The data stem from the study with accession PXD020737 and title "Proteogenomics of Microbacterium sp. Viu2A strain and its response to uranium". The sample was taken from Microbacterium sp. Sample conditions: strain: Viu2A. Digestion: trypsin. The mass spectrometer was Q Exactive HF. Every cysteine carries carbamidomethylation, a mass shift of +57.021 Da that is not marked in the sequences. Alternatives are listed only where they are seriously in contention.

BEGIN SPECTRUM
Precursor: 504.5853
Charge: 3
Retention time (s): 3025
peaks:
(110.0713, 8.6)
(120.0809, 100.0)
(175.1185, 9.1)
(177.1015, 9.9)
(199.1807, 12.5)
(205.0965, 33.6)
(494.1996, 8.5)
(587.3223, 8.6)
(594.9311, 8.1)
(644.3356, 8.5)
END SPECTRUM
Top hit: FGAPPHGGIALGM(+15.99)DR
ID confidence: toss-up
Precursor neutral mass: 1510.734 Da
Interpreted peaks:
m/z 175.1185: y1+
m/z 494.1996: y4+
m/z 205.0965: b2+
m/z 177.1015: a2+
m/z 110.0713: imm(H)
m/z 120.0809: imm(F)